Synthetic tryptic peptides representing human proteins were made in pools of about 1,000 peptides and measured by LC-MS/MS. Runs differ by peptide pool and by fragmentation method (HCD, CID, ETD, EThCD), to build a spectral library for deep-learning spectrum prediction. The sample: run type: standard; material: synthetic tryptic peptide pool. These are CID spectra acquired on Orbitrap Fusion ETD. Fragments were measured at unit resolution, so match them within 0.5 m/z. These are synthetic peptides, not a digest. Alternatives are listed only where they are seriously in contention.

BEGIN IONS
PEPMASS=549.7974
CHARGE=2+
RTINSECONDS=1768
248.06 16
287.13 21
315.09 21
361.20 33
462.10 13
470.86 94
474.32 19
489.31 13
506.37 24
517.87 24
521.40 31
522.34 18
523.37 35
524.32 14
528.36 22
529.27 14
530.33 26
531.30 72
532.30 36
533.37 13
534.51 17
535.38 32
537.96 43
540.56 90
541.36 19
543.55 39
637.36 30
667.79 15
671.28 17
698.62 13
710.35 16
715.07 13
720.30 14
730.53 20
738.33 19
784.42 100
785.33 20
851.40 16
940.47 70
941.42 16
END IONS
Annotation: 248.06 [y2], 287.13 [a4], 315.09 [b4], 361.20 [y3], 462.10 [b5], 470.86 [y8++], 474.32 [y4], 506.37 [y9++], 540.56 [precursor-H2O++], 637.36 [y5], 710.35 [a7], 720.30 [b7-H2O], 738.33 [b7], 784.42 [y6], 785.33 [y6 isotope], 851.40 [b8], 940.47 [y8], 941.42 [y8 isotope]
Possible peptides:
- SAGVM(ox)YIITK (prob. 99%)
PTMs: oxidation on M5
Calculated mass: 1097.5791 Da
Backbone bonds with an ion: 7 of 9
Measured neutral mass: 1097.580 Da
Cleavage: one end was not made by the enzyme